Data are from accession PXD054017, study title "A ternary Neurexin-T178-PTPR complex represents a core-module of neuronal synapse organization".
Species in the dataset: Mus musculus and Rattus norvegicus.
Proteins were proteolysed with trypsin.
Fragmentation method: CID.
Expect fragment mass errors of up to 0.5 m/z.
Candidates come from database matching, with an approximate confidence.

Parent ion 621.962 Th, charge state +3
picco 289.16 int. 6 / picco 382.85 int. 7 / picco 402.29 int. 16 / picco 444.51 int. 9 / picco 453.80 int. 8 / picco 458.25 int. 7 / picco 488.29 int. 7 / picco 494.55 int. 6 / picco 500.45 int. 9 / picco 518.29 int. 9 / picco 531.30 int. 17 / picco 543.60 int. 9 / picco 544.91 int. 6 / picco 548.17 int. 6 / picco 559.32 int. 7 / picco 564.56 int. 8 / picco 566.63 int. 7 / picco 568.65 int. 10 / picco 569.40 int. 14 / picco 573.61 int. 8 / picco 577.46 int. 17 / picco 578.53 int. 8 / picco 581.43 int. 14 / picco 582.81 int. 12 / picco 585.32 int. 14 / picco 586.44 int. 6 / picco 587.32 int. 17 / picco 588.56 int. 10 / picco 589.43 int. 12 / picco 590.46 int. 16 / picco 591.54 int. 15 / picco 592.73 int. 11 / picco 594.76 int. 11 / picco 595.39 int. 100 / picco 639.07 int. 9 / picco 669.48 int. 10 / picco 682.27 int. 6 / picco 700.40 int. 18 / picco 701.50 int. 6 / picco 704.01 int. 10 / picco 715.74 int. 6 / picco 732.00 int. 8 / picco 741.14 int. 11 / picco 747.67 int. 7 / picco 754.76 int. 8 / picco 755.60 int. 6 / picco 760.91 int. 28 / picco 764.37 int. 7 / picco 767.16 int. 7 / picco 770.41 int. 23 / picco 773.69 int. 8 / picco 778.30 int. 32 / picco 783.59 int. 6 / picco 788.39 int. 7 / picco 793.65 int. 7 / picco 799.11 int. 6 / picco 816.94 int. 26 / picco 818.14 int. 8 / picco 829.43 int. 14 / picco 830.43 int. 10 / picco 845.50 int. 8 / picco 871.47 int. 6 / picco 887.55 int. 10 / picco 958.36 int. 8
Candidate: SKIEELEEQC(cam)SEINR (99%)
Cleavages seen: 10 of 14 | Taxon: Mus musculus | Precursor neutral mass: 1862.864 Da | Residues whose order the peaks leave open: S1-E4, C10-S11
Peak annotations:
picco 289.16 int. 6 y2 / picco 382.85 int. 7 ? / picco 402.29 int. 16 y3 / picco 444.51 int. 9 ? / picco 453.80 int. 8 y7++ / picco 458.25 int. 7 b4 / picco 488.29 int. 7 ? / picco 494.55 int. 6 ? / picco 500.45 int. 9 ? / picco 518.29 int. 9 y8++ / picco 531.30 int. 17 y4 / picco 543.60 int. 9 ? / picco 544.91 int. 6 ? / picco 548.17 int. 6 ? / picco 559.32 int. 7 a5 / picco 564.56 int. 8 ? / picco 566.63 int. 7 ? / picco 568.65 int. 10 ? / picco 569.40 int. 14 b5-H2O / picco 573.61 int. 8 ? / picco 577.46 int. 17 ? / picco 578.53 int. 8 ? / picco 581.43 int. 14 ? / picco 582.81 int. 12 y9++ / picco 585.32 int. 14 ? / picco 586.44 int. 6 ? / picco 587.32 int. 17 b5 / picco 588.56 int. 10 ? / picco 589.43 int. 12 ? / picco 590.46 int. 16 ? / picco 591.54 int. 15 ? / picco 592.73 int. 11 ? / picco 594.76 int. 11 ? / picco 595.39 int. 100 ? / picco 639.07 int. 9 ? / picco 669.48 int. 10 ? / picco 682.27 int. 6 ? / picco 700.40 int. 18 b6 / picco 701.50 int. 6 b6 isotope / picco 704.01 int. 10 y11++ / picco 715.74 int. 6 ? / picco 732.00 int. 8 b12++ / picco 741.14 int. 11 ? / picco 747.67 int. 7 ? / picco 754.76 int. 8 ? / picco 755.60 int. 6 ? / picco 760.91 int. 28 ? / picco 764.37 int. 7 ? / picco 767.16 int. 7 ? / picco 770.41 int. 23 ? / picco 773.69 int. 8 ? / picco 778.30 int. 32 y6 / picco 783.59 int. 6 ? / picco 788.39 int. 7 b13++ / picco 793.65 int. 7 ? / picco 799.11 int. 6 ? / picco 816.94 int. 26 ? / picco 818.14 int. 8 ? / picco 829.43 int. 14 b7 / picco 830.43 int. 10 ? / picco 845.50 int. 8 b14++ / picco 871.47 int. 6 ? / picco 887.55 int. 10 ? / picco 958.36 int. 8 b8